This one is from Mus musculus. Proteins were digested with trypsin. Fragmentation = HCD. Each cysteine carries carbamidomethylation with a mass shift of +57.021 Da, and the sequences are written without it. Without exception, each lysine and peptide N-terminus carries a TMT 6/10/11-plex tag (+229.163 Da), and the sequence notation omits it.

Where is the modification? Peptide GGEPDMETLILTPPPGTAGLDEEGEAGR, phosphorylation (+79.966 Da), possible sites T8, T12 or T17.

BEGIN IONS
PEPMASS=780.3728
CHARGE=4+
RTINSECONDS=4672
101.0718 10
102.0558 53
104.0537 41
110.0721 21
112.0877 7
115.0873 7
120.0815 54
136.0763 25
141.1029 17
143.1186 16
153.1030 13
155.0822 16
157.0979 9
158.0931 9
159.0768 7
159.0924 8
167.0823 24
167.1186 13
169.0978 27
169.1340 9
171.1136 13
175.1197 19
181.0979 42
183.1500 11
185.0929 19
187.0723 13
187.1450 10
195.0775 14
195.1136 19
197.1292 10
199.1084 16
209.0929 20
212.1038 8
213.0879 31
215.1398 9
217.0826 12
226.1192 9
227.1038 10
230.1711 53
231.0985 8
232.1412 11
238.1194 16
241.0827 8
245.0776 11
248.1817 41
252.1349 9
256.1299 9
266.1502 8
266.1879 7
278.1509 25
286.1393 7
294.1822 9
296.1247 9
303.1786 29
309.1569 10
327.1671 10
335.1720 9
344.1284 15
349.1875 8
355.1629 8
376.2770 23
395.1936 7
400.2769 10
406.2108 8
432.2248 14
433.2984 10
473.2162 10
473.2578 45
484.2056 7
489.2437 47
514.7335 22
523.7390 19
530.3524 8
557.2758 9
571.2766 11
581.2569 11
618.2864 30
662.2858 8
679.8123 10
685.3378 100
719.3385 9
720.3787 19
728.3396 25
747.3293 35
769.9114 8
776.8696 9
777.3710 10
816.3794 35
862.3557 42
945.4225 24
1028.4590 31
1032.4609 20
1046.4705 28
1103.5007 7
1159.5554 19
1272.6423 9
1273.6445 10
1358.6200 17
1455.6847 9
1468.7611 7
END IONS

T12, not T8, is consistent with b8 at 1046.4705, b9 at 1159.5554 and b10 at 1272.6423. Evidence: y14²⁺ at 679.8123, y15²⁺ at 728.3396 and y14 at 1358.6200. Fits T12. Does not fit T17. With the modification at T12, the peptide reads GGEPDMETLILT[Phospho]PPPGTAGLDEEGEAGR.

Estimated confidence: 0.99
Peak annotations:
102.0558	imm. E
104.0537	imm. M
112.0877	imm. R-NH3
158.0931	y1-NH3
175.1197	y1
230.1711	tag ion
232.1412	y2
238.1194	int. PGT-H2O
252.1349	int. PPG
256.1299	int. PGT
286.1393	int. GLD
303.1786	y3
327.1671	int. PGTA
344.1284	int. PDM
349.1875	int. PPPG
432.2248	y4
473.2578	b3
489.2437	y5
618.2864	y6
679.8123	y14²⁺
685.3378	b5
719.3385	y15-H2O²⁺
728.3396	y15²⁺
747.3293	y7
776.8696	y16²⁺
777.3710	y16²⁺ 13C
816.3794	b6
862.3557	y8
945.4225	b7
1028.4590	b8-H2O
1032.4609	y10
1046.4705	b8
1103.5007	y11
1159.5554	b9
1272.6423	b10
1273.6445	b10 13C
1358.6200	y14
1455.6847	y15
1468.7611	b12-H3PO4